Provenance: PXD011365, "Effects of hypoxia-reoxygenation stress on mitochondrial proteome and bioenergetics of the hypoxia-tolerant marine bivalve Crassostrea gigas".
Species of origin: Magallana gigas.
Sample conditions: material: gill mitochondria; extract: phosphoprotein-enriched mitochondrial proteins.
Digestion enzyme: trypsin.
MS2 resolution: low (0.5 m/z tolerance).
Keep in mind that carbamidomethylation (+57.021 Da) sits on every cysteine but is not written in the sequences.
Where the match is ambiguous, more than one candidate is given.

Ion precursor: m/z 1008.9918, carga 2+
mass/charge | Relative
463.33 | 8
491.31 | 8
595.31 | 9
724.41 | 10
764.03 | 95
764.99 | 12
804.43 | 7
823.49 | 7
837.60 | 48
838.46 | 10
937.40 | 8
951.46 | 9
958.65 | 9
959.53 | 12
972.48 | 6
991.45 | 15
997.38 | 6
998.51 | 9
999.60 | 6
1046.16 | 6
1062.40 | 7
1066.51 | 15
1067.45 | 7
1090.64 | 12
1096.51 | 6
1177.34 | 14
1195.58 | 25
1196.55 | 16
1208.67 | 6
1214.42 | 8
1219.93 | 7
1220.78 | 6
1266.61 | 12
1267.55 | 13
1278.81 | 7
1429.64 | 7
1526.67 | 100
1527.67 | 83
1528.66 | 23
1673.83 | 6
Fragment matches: 1526.67 is y13, 764.03 is y13²⁺, 1527.67 is y13 13C, 837.60 is y14²⁺, 1195.58 is y10, 1196.55 is y10 13C, 1066.51 is y9, 1266.61 is y11, 724.41 is y6, 595.31 is y5, 951.46 is b8, 937.40 is y8, 463.33 is a4, 1429.64 is y12, 1067.45 is y9 13C, 823.49 is y7, 804.43 is b7-H2O, 1062.40 is b9-H2O, 1673.83 is y14
Assignment: ETLFPYAEENVESFLTK, 99%
Mods: none; Chemical formula: C93H137N19O31; Theoretical neutral mass: 2015.9728 Da; Mass error: -1.9 ppm; Cleavages seen: 10 of 16; Observed mass: 2015.969 Da; Residues the ladder does not order: E1-L3, S13-K17